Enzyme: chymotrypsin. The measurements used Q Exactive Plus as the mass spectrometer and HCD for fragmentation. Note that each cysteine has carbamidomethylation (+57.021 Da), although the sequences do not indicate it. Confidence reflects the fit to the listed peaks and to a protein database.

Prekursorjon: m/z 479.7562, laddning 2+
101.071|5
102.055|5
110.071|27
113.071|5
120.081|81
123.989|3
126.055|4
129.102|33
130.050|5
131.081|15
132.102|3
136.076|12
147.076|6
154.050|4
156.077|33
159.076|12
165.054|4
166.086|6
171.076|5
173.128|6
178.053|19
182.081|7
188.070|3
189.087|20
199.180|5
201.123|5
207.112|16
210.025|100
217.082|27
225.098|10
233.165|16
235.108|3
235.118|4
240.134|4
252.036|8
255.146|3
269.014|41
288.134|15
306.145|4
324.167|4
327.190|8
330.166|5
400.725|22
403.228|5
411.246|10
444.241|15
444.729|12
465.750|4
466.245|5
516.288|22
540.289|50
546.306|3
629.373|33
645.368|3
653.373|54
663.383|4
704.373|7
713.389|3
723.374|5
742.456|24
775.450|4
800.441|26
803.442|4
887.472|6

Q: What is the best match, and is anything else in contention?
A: ASFIERVH
Probability: 99%

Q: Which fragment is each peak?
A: 120.081 (immonium F) | 653.373 (y5) | 540.289 (y4) | 156.077 (y1) | 110.071 (immonium H) | 800.441 (y6) | 400.725 (y6++) | 207.112 (int SF-CO) | 444.241 (y7++) | 131.081 (a2) | 288.134 (b3-H2O) | 159.076 (b2) | 411.246 (y3) | 327.190 (y5++) | 704.373 (b6) | 887.472 (y7) | 102.055 (immonium E) | 306.145 (b3) | 775.450 (a7) | 803.442 (b7) | 235.108 (int SF) | 255.146 (y2) | 546.306 (int FIER)